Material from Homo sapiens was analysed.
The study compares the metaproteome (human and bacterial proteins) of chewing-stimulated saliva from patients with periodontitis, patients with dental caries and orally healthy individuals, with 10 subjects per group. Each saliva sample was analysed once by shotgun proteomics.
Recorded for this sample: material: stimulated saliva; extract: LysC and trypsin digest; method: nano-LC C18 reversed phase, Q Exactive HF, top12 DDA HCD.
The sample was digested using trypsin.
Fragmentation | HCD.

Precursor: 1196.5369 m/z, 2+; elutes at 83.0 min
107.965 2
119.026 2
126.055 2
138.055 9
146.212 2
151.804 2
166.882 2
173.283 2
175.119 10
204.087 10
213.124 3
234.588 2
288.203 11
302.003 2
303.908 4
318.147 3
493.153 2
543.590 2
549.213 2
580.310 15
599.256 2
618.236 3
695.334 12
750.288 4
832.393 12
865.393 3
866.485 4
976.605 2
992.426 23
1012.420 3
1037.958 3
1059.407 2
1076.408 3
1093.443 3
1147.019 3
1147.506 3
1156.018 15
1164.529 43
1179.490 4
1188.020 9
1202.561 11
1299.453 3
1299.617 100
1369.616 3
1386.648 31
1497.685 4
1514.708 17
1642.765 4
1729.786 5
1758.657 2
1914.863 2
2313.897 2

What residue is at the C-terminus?
Residue: arginine (R).

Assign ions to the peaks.
- 175.119: y1
- 288.203: y2
- 318.147: b3
- 493.153: int. M[Oxidation]C[Carbamidomethyl]AN
- 549.213: b5
- 580.310: y4
- 599.256: b6-CH4SO
- 695.334: y5
- 750.288: b7
- 832.393: y6
- 865.393: y14++
- 992.426: y7
- 1037.958: y17++
- 1076.408: b10-NH3
- 1093.443: b10
- 1164.529: precursor-CH4SO++
- 1188.020: precursor-NH3++
- 1202.561: y9
- 1299.617: y10
- 1369.616: y11-NH3
- 1386.648: y11
- 1497.685: y12-NH3
- 1514.708: y12
- 1642.765: y13
- 1729.786: y14
- 1914.863: y16

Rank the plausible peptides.
#1 GLM[Oxidation]C[Carbamidomethyl]ANSQQSPPLC[Carbamidomethyl]HDYELR: 90%

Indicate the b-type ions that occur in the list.
b3, b5, b7 and b10.

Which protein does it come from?
Mucin-5B (MUC5B, Q9HC84), residues 1404 to 1423.